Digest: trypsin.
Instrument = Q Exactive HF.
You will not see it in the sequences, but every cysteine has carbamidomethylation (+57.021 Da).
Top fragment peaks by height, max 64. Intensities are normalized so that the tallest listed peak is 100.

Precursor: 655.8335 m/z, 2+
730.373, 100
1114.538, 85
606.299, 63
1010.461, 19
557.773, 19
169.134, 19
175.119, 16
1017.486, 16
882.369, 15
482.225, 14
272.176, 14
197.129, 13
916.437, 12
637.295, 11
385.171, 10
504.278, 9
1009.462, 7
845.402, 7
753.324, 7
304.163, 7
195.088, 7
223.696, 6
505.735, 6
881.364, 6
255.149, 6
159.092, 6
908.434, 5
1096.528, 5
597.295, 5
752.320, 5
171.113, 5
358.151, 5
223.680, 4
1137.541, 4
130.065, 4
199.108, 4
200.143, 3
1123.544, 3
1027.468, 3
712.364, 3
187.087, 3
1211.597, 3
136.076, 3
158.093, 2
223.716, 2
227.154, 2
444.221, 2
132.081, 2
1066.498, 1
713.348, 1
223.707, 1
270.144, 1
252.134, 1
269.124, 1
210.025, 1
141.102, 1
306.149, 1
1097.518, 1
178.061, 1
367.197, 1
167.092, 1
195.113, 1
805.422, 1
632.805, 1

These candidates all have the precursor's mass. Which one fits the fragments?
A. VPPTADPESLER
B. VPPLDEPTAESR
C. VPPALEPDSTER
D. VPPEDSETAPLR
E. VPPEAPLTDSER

Answer: A
Match counts for b and y ions: 12 for A, 7 for B, 8 for C, 7 for D and 8 for E.

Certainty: 0.99
Marked peaks: y6 (730.373) | y10 (1114.538) | y11^2 (606.299) | y10^2 (557.773) | a2 (169.134) | y1 (175.119) | y9 (1017.486) | int PPTAD (482.225) | b2 (197.129) | y8 (916.437) | int PTAD (385.171) | y4 (504.278) | y7 (845.402) | y2 (304.163) | y10-H2O (1096.528) | y11-H2O^2 (597.295) | int PT-CO (171.113) | int PT (199.108) | y6-H2O (712.364) | y11 (1211.597) | y1-NH3 (158.093) | y6-NH3 (713.348) | int PTA (270.144) | int PTA-H2O (252.134) | y10-NH3 (1097.518) | int PPTA (367.197) | int PP (195.113)